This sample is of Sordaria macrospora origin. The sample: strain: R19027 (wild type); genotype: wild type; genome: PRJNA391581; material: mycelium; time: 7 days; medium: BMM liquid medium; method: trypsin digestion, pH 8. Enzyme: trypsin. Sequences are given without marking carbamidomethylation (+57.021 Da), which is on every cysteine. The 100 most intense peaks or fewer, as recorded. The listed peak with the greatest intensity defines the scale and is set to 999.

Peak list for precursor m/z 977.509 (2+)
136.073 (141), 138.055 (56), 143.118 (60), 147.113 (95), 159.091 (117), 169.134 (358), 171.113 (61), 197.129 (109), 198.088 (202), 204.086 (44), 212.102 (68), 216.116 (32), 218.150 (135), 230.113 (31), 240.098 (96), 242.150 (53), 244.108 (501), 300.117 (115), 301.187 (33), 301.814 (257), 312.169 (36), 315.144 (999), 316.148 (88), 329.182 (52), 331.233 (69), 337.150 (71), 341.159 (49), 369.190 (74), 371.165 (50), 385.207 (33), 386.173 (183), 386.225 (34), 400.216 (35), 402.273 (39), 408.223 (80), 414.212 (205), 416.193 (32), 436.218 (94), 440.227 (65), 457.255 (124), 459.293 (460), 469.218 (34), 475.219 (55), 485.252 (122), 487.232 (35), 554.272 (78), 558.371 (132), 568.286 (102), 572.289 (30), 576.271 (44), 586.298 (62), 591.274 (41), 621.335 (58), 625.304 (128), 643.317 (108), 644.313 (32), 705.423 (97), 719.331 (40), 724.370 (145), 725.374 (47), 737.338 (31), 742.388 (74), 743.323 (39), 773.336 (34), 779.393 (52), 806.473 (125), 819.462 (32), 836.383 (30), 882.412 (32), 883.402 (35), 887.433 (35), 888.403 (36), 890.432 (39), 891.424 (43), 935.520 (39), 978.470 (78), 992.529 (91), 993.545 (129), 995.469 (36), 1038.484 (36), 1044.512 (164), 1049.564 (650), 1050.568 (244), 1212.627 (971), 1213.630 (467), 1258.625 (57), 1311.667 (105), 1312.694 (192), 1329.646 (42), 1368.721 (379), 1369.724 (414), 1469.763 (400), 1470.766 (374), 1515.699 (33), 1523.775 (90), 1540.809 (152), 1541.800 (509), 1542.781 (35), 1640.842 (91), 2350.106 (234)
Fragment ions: 147.113 (y1); 218.150 (y2); 331.233 (y3); 402.273 (y4); 459.293 (y5); 705.423 (y7); 806.473 (y8); 935.520 (y9); 992.529 (y10); 1049.564 (y11); 1212.627 (y12); 1368.721 (y14); 1469.763 (y15); 1540.809 (y16); 244.108 (b2); 315.144 (b3); 414.212 (b4); 485.252 (b5); 586.298 (b6); 643.317 (b7); 742.388 (b8); 1523.775 (y16-17); 568.286 (b6-18); 625.304 (b7-18); 724.370 (b8-18); 887.433 (b9-18); 216.116 (a2); 457.255 (a5); 143.118 (int(AV-28)); 171.113 (int(AV)); 212.102 (int(ATG-18)); 230.113 (int(ATG)); 242.150 (int(AVA)); 329.182 (int(VATG)); 136.073 (imm Y); 159.091 (imm W); 316.148 (b3 13C); 725.374 (b8-18 13C); 1050.568 (y11 13C); 1213.630 (y12 13C); 1369.724 (y14 13C); 1470.766 (y15 13C)
ID: GWAVATGVYGGETFVGAIAK - confident
Formula: C91H136N22O26
Theoretical neutral mass: 1952.9996 Da
Bond coverage: 17 of 19
Source protein: Imidazole glycerol phosphate synthase hisHF (SMACR_06935, A0A8S8ZRT9)
Protein positions: 161-180
Species: Sordaria macrospora
Stretches of unproven order: G1-W2, F14-V15